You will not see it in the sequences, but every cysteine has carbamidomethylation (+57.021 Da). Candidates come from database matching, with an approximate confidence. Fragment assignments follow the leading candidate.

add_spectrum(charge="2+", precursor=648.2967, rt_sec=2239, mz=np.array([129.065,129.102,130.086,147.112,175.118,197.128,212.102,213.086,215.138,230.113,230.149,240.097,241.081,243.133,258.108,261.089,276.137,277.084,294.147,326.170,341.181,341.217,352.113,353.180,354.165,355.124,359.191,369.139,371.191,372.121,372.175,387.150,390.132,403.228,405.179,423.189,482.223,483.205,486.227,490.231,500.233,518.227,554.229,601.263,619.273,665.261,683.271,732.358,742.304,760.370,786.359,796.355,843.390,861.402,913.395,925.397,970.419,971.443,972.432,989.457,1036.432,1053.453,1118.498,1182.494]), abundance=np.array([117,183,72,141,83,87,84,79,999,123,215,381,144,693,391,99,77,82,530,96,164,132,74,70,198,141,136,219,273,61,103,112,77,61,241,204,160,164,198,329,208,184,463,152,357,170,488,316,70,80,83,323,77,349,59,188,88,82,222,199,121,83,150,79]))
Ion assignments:
- y1-18, 129.102
- y1-17, 130.086
- y1, 147.112
- a2, 215.138
- int EQ-28, 230.113
- y2-64, 230.149
- int EQ-18, 240.097
- b2, 243.133
- int EQ, 258.108
- int EM, 261.089
- y2-18, 276.137
- int EM[Oxidation], 277.084
- y2, 294.147
- b3-18, 353.180
- b3-17, 354.165
- y3-64, 359.191
- int EQE-18, 369.139
- b3, 371.191
- int EME-18, 372.121
- int EIE, 372.175
- int EQE, 387.150
- int EME, 390.132
- y3-18, 405.179
- y3, 423.189
- b4-18, 482.223
- b4-17, 483.205
- y4-64, 490.231
- b4, 500.233
- y8-18(2+), 518.227
- y4, 554.229
- y5-64, 619.273
- y5-18, 665.261
- y5, 683.271
- y6-64, 732.358
- y6, 796.355
- y7-64, 861.402
- y7, 925.397
- y8-64, 989.457
- y8-17, 1036.432
- y8, 1053.453
- y9-64, 1118.498
- y9, 1182.494
What it could be: {"IEQEIEMEM[Oxidation]K": "99%"}
Modified residues: oxidation on M9; Mass error: +0.3 ppm; Matched intensity: 81%; Backbone bonds with an ion: 9 of 9; Protein match: Titin (TTN, Q8WZ42); Precursor neutral mass: 1294.579 Da; Order taken from the database: none

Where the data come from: The sample was sourced from Homo sapiens. Recorded for this sample: clinical group: histologically normal; time: adult; material: heart; extract: SDS-PAGE gel protein fractionation; method: gel fractionation, LTQ Orbitrap Elite; fraction: 03. Enzymatic digestion was performed using trypsin. The fragments were produced by HCD.